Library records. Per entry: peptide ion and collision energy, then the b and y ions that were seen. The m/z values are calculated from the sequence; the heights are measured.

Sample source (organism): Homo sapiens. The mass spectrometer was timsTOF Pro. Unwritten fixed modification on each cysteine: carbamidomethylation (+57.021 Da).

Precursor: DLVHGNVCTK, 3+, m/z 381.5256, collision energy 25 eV
248.160 91 y2
368.193 52 b7++
408.191 82 y3
408.195 67 y7++
522.267 79 b5
636.310 43 b6
678.324 100 y6
815.383 84 y7

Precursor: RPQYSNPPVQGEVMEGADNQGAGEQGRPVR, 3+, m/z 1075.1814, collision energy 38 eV
175.119 10 y1
371.240 54 y3
632.315 85 b5
634.826 73 y12++
746.358 42 b6
1039.532 100 b9

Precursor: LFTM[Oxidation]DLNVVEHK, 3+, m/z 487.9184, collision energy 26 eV
284.172 52 y2
362.207 63 b3
413.214 40 y3
509.243 50 b4
512.283 100 y4
601.298 51 y10++
611.351 16 y5
624.270 40 b5
725.394 46 y6
737.354 60 b6
838.478 27 y7
953.505 41 y8

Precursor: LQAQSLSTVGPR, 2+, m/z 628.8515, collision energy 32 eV
242.150 57 b2
272.172 9 y2
313.187 28 b3
329.193 29 y3
428.262 37 y4
441.246 21 b4
529.309 39 y5
616.341 45 y6
641.362 43 b6
729.425 47 y7
816.457 49 y8
928.510 26 b9
944.516 59 y9
1015.553 100 y10
1143.612 14 y11

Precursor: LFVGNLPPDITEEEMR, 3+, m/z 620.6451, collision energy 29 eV
261.160 100 b2
306.159 36 y2
417.250 45 b4
435.202 28 y3
531.293 46 b5
564.245 77 y4
608.779 95 y10++
644.377 45 b6
693.287 95 y5
741.429 34 b7
794.335 91 y6
907.419 49 y7
953.509 71 b9
1022.446 46 y8
1066.593 58 b10
1119.499 36 y9
1216.551 43 y10

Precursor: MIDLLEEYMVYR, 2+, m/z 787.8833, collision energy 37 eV
338.182 100 y2
360.159 62 b3
437.251 58 y3
473.243 66 b4
568.291 77 y4
586.327 67 b5
731.354 54 y5
844.412 50 b7
989.440 36 y7
1102.524 33 y8

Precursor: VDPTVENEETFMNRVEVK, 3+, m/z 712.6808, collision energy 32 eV
246.181 43 y2
413.203 56 b4
511.776 5 y8++
562.300 35 y9++
630.393 34 y5
641.314 98 b6
691.343 36 y11++
744.436 23 y6
748.364 24 y12++
812.885 79 y13++
862.420 54 y14++
875.477 36 y7
912.943 51 y15++
961.470 100 y16++
995.465 14 b17++
1018.983 34 y17++
1022.545 27 y8
1123.593 14 y9

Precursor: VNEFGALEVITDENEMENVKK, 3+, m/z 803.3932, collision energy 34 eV
214.119 43 b2
275.208 35 y2
343.161 70 b3
374.276 35 y3
439.226 39 y7++
488.319 22 y4
490.230 64 b4
496.247 29 y8++
547.251 16 b5
617.362 52 y5
618.282 45 y10++
618.288 9 b6
668.806 24 y11++
725.348 54 y12++
731.372 26 b7
748.402 38 y6
774.882 69 y13++
839.404 22 y14++
860.415 24 b8
877.445 25 y7
895.946 60 y15++
931.464 35 y16++
959.483 25 b9
959.975 100 y17++
991.488 18 y8
1033.509 37 y18++
1072.567 22 b10
1098.031 45 y19++
1120.530 26 y9
1155.052 40 y20++
1235.557 8 y10
1336.605 31 y11
1449.689 17 y12
1677.800 22 y14

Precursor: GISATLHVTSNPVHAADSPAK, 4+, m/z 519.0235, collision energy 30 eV
398.701 32 y8++
402.235 100 y4
448.235 75 y9++
517.262 27 y5
588.299 30 y6
659.336 63 y7
680.373 69 b7
765.887 46 y15++
779.441 42 b8
796.395 19 y8
822.429 35 y16++
1294.639 26 y13